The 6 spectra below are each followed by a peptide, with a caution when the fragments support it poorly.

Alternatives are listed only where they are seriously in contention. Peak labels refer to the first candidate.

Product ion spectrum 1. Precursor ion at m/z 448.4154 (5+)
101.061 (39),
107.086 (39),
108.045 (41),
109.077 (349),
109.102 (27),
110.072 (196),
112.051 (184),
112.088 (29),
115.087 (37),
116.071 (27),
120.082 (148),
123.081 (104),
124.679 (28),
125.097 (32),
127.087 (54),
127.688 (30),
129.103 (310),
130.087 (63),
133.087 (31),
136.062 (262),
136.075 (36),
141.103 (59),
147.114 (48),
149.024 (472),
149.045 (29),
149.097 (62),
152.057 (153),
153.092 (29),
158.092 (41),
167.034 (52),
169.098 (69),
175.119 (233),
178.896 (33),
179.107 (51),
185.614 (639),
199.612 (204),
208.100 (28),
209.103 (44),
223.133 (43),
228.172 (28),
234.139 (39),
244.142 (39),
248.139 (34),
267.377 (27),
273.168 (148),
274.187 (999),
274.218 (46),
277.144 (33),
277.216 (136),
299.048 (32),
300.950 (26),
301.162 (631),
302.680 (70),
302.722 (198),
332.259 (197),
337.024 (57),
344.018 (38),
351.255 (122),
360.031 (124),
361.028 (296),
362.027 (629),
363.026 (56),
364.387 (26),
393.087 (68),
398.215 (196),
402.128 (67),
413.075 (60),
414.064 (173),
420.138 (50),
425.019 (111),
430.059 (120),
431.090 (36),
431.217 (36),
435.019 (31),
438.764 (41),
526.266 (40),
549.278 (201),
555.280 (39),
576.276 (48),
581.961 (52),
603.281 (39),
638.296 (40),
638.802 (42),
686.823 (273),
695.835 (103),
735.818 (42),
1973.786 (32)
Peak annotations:
175.119  y1
274.187  y2
244.142  b2
301.162  b3
398.215  b4
199.612  b4 2+
248.139  b5 2+
158.092  y1-NH3
273.168  a3
110.072  imm(H)
112.088  imm(R-NH3)
Matches:
1) SRGPPPAHRPSRS[Phospho]QEEDVR | 0.50
2) SRGPPPAHRPS[Phospho]RSQEEDVR | 0.40

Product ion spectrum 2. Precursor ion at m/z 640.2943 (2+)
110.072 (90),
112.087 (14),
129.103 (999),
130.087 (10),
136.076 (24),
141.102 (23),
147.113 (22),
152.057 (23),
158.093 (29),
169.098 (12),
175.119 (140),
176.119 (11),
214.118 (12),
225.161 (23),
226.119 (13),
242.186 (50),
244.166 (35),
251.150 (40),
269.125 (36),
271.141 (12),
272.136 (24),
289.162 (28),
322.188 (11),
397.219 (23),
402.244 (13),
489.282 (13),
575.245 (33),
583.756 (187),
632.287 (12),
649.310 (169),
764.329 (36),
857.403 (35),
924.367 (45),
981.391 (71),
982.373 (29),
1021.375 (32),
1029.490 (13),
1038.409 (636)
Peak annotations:
175.119  y1
289.162  y2
402.244  y3
489.282  y4
649.310  y5
764.329  y6
924.367  y7
981.391  y8
1038.409  y9
583.756  y10 2+
242.186  b2
158.093  y1-NH3
272.136  y2-NH3
632.287  y5-NH3
1021.375  y9-NH3
575.245  y10-NH3 2+
225.161  b2-NH3
112.087  imm(R-NH3)
Matches:
1) LKGGC[Carbamidomethyl]DC[Carbamidomethyl]SINR | 0.99
Formula: C49H86N18O18S2; Bonds covered: 10 of 10; Residues whose order the peaks leave open: none

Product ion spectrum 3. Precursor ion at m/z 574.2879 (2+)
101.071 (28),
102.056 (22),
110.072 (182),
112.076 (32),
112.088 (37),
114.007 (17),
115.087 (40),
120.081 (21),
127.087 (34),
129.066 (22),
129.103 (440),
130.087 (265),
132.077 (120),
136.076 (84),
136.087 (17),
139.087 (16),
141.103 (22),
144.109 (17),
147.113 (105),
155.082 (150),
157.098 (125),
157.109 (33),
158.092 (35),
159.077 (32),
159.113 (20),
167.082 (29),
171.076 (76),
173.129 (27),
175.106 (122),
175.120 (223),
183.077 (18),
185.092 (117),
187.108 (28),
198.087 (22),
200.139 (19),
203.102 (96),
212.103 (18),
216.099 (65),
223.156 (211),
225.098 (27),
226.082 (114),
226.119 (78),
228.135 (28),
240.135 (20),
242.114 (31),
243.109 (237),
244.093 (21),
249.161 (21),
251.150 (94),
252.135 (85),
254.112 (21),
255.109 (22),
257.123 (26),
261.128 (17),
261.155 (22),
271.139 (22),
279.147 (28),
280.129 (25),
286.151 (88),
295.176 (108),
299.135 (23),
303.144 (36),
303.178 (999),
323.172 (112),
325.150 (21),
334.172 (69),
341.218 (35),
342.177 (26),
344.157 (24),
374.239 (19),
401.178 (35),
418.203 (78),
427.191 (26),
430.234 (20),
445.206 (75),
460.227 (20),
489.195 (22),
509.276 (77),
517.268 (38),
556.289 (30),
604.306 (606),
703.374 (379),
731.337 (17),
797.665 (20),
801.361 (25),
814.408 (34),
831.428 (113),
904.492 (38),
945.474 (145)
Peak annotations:
175.120  y1
303.178  y2
418.203  y3
517.268  y4
604.306  y5
703.374  y6
831.428  y7
945.474  y8
203.102  b2
445.206  b4
157.109  y1-H2O
158.092  y1-NH3
286.151  y2-NH3
401.178  y3-NH3
814.408  y7-NH3
185.092  b2-H2O
299.135  b3-H2O
427.191  b4-H2O
175.106  a2
159.113  VS-CO internal
187.108  VS internal
198.087  TN-H2O internal
200.139  QV-CO internal
216.099  TN internal
228.135  QV internal
243.109  NQ internal
244.093  DQ internal
342.177  NQV internal
344.157  TNQ internal
101.071  imm(Q)
112.088  imm(R-NH3)
Matches:
1) TTNQVSVDQR | 0.99
Formula: C45H78N16O19; Bonds covered: 8 of 9; Residues whose order the peaks leave open: none

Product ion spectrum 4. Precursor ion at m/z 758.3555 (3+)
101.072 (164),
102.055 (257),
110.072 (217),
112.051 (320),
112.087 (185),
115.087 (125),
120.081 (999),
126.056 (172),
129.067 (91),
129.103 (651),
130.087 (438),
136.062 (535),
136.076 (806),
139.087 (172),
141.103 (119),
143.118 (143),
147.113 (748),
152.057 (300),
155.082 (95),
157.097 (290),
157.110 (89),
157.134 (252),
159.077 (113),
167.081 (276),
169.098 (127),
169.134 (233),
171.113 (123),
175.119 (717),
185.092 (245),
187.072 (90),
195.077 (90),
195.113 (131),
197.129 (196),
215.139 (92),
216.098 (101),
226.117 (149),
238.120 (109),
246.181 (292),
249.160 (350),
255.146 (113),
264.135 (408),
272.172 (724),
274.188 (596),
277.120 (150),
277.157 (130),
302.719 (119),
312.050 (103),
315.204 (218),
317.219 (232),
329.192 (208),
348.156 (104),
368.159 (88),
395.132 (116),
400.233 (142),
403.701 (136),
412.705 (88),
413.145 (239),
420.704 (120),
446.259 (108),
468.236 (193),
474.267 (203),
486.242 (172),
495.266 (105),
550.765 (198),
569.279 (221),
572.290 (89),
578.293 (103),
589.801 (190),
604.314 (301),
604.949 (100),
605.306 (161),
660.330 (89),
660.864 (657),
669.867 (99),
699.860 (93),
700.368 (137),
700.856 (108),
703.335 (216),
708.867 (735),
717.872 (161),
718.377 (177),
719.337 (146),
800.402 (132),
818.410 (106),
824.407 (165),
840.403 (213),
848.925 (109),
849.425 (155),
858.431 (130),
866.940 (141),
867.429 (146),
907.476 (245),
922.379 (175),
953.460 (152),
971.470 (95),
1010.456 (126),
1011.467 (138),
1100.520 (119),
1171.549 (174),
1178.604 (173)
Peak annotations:
175.119  y1
272.172  y2
474.267  y4
703.335  y6
840.403  y7
420.704  y7 2+
1178.604  y10
589.801  y10 2+
818.410  y15 2+
866.940  y16 2+
277.157  b2
157.110  y1-H2O
255.146  y2-NH3
468.236  y8-H2O 2+
858.431  y16-NH3 2+
249.160  a2
101.072  imm(Q)
110.072  imm(H)
112.087  imm(R-NH3)
136.076  imm(Y)
Matches:
1) IYS[Phospho]PPPVSSSPQLHNDTTPR | 0.85
Formula: C96H150N27O35P; Bonds covered: 9 of 19; Residues whose order the peaks leave open: I1-Y2, S3-P4, P6-S10, P11-L13, N15-D16

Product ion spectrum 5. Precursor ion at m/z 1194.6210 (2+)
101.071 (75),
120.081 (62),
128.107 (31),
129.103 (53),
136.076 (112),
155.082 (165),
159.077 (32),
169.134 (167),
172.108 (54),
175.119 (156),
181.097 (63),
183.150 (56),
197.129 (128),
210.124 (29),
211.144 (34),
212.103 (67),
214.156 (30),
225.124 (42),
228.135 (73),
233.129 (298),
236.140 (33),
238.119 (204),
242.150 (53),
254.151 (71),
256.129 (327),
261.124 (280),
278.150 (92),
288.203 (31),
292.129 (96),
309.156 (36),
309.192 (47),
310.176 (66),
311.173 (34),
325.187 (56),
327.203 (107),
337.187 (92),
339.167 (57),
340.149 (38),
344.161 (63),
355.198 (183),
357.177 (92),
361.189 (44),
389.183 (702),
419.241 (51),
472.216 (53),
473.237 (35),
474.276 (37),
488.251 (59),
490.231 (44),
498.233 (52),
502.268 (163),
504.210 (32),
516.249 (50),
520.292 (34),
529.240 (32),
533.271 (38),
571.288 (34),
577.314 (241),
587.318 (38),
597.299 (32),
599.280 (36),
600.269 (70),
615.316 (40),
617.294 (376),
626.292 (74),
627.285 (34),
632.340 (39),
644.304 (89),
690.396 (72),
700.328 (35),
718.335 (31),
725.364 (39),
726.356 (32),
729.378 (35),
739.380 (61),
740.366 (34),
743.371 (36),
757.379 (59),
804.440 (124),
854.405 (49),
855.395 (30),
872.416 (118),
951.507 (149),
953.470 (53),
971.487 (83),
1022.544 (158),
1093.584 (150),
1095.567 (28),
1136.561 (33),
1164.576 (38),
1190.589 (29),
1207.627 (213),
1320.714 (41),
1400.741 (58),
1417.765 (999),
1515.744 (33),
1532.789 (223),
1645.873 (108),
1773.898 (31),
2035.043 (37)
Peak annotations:
175.119  y1
288.203  y2
419.241  y3
520.292  y4
577.314  y5
690.396  y6
804.440  y7
951.507  y8
1022.544  y9
1093.584  y10
1207.627  y11
1320.714  y12
1417.765  y13
1532.789  y14
1645.873  y15
197.129  b2
254.151  b3
355.198  b4
615.316  b6
743.371  b7
971.487  b9
1190.589  y11-NH3
1400.741  y13-NH3
236.140  b3-H2O
337.187  b4-H2O
597.299  b6-H2O
725.364  b7-H2O
953.470  b9-H2O
169.134  a2
327.203  a4
587.318  a6
155.082  PG internal
159.077  GT internal
183.150  PI-CO internal
211.144  PI internal
214.156  QL-CO internal
228.135  IN internal
233.129  PY-CO internal
238.119  PGT-H2O internal
242.150  QL internal
256.129  PGT internal
261.124  PY internal
292.129  YQ internal
325.187  PIN internal
357.177  QLD internal
389.183  PYQ internal
490.231  TPYQ internal
502.268  PYQL internal
516.249  PGTPY internal
617.294  PYQLD internal
644.304  PGTPYQ internal
101.071  imm(Q)
120.081  imm(F)
136.076  imm(Y)
Matches:
1) VPGTPYQLDPINAAFNIGTMIR | 0.99
Formula: C108H170N28O31S; Bonds covered: 19 of 21; Residues whose order the peaks leave open: V1-P2, P5-Y6

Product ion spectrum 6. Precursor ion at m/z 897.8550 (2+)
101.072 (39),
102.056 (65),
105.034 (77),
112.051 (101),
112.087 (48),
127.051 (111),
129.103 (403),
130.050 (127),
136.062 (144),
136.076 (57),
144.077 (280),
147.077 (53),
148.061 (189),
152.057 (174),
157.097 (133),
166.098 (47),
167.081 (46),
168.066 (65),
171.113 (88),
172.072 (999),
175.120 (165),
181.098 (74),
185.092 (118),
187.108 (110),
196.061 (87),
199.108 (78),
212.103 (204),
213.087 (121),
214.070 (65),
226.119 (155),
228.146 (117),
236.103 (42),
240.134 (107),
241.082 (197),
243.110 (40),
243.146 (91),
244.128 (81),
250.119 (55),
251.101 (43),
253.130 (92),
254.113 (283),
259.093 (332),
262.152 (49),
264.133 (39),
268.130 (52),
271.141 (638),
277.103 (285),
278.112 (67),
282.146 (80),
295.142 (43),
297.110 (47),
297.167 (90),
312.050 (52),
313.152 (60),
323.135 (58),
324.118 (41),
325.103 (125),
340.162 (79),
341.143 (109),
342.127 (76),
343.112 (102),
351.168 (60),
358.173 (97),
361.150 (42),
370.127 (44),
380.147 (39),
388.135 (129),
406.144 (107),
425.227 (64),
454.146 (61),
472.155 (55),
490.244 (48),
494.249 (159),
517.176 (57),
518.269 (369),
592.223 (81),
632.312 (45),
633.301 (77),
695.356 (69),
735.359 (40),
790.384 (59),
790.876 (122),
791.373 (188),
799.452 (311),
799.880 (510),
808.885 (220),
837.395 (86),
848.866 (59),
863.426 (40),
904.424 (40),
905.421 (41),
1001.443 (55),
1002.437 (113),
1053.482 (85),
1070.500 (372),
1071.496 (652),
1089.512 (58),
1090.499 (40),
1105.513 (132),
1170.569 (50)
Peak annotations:
175.120  y1
490.244  y4
837.395  y7
1105.513  y10
228.146  b2
297.167  b3-H3PO4
425.227  b4-H3PO4
592.223  b5-H3PO4
848.866  parent-H3PO4 2+
101.072  imm(Q)
112.087  imm(R-NH3)
136.076  imm(Y)
Matches:
1) RAS[Phospho]QS[Phospho]PGNPYSPSMR | 0.90
Formula: C67H109N23O29P2S; Bonds covered: 5 of 14; Residues whose order the peaks leave open: R1-A2, S3-S5, P6-N8, P9-S11, P12-M14

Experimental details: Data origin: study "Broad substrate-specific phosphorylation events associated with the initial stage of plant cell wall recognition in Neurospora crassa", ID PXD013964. The sample was obtained from Neurospora crassa. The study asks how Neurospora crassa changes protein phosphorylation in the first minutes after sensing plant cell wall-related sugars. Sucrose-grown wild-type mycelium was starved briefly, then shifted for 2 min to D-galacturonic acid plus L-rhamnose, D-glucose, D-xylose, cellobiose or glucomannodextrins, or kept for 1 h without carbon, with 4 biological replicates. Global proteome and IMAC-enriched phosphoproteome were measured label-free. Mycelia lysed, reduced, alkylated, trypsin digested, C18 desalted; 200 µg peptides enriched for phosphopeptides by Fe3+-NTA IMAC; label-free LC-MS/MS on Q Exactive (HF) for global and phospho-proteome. The peptides result from digestion with trypsin.